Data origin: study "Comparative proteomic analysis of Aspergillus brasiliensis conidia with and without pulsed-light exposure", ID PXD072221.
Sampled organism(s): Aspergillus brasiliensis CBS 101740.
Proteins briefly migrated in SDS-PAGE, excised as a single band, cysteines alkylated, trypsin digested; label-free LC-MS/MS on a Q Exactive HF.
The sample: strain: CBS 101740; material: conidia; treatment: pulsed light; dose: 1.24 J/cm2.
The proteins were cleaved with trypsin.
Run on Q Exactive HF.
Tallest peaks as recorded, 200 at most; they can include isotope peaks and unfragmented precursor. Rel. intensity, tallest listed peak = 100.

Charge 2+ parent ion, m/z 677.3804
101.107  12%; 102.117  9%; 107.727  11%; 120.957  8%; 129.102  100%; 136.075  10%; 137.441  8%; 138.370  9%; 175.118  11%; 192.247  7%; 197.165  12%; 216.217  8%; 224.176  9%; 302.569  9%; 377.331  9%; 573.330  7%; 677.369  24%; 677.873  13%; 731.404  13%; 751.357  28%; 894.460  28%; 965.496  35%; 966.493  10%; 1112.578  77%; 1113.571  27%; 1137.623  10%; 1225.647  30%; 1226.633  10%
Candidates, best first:
1. KLFAYSRPTTVA	90%
Elemental formula: C63H100N16O17
Error: +0.7 ppm
Matched intensity: 27%
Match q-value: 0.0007
Order not fixed by the main ion series: L2-F3, S6-A12
Marked peaks:
- 965.496: y9
- 1225.647: y11
- 894.460: y8
- 731.404: y7
- 101.107: a1
- 136.075: imm(Y)
- 966.493: y9 isotope
- 224.176: b2-H2O